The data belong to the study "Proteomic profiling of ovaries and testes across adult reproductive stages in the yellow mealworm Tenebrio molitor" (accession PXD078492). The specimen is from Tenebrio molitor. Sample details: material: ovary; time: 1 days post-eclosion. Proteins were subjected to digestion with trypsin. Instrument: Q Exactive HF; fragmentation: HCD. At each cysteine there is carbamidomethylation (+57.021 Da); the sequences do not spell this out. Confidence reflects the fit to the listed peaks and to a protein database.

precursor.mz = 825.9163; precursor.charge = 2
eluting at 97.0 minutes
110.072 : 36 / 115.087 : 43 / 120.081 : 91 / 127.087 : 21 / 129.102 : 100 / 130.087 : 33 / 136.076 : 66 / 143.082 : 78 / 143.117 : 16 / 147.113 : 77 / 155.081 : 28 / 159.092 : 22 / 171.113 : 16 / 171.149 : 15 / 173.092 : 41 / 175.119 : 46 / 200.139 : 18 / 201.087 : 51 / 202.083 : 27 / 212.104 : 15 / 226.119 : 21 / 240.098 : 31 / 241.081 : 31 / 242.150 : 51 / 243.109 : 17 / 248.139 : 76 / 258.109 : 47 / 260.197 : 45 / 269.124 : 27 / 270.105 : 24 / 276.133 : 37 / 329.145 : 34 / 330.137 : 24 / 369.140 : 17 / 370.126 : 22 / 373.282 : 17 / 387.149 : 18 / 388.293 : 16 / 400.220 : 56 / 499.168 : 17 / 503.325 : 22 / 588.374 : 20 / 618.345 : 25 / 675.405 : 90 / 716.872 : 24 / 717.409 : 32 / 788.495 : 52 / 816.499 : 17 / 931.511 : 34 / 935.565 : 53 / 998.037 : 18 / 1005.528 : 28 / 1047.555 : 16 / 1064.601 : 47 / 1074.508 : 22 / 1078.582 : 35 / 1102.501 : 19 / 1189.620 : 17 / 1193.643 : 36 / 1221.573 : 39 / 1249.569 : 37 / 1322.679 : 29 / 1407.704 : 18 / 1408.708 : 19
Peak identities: 147.113 [y1+ +K], 260.197 [y2+ +L], 373.282 [y3+ +L], 588.374 [y5+ +NT], 675.405 [y6+ +S], 788.495 [y7+ +I], 935.565 [y8+ +F], 1064.601 [y9+ +E], 1193.643 [y10+ +E], 1322.679 [y11+ +E], 201.087 [b2+ +AE], 329.145 [b3+ +Q], 129.102 [y1-H2O+], 130.087 [y1-NH3+], 716.872 [y12-H2O++], 173.092 [a2+], 369.140 [internal-EQE-H2O], 387.149 [internal-EQE], 120.081 [immonium F]
Shortlist:
#1 AEQEEEFISNTLLK (near certain)
Mods: none | Calculated mass: 1649.8148 Da | Share of listed intensity explained: 40% | Bond coverage: 11 of 13 | Protein match: Small ribosomal subunit protein eS4 (GEV33_010174, A0A8J6LA21) | Taxon: Tenebrio molitor | Observed mass: 1649.818 Da | Order not fixed by the main ion series: A1-E2, N10-T11